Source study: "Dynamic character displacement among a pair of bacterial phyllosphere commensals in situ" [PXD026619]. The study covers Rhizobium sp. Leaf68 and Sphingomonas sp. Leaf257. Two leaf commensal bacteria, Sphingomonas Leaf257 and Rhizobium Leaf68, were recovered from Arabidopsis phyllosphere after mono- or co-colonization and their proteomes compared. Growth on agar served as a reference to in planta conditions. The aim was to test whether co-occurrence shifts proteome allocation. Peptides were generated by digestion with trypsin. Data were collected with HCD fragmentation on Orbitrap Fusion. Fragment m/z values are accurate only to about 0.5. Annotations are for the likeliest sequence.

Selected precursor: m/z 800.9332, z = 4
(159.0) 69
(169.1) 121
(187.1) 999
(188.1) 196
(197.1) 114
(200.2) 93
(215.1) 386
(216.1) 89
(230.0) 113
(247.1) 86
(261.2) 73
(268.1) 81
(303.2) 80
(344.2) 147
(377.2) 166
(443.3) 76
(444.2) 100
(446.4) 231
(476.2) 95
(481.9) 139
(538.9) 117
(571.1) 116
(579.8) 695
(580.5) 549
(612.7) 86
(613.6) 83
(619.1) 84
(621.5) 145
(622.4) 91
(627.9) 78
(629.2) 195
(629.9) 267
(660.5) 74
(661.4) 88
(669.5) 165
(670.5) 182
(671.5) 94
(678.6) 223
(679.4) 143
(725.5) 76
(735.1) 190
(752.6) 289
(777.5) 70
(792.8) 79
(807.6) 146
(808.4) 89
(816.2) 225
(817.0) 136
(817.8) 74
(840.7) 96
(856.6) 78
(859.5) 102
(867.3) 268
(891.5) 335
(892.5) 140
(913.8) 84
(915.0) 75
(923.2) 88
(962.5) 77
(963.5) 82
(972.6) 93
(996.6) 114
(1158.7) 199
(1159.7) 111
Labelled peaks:
  303.2 y2 +KR
  891.5 y7
  446.4 y7++
  962.5 y8 +A
  481.9 y8++
  1158.7 y10 +PV
  579.8 y10++
  752.6 y13++ +FVV
  867.3 y15++ +TQ
  215.1 b2 +TI
  344.2 b3 +E
  443.3 b4 +V
  670.5 b6 +AR
  621.5 b12++
  735.1 b14++ +NI
  923.2 b17++ +TQF
  972.6 b18++ +V
  777.5 y6-NH3
  807.6 y14-H2O++
  197.1 b2-H2O
  840.7 b16-H2O++
  963.5 b18-H2O++
  187.1 a2
  671.5 b6 M+1
  892.5 y7 M+1
  1159.7 y10 M+1
Interpretation: TIEVARPASTNTNITQFVVPVAPQSFEKR (99%)
Mods: none
Theoretical neutral mass: 3199.6990 Da
Bonds covered: 13 of 28
Observed mass: 3199.704 Da
Residues whose order the peaks leave open: T1-I2, A5-R6, P7-T12, N13-I14, T15-Q16, P20-V21, P23-E27, K28-R29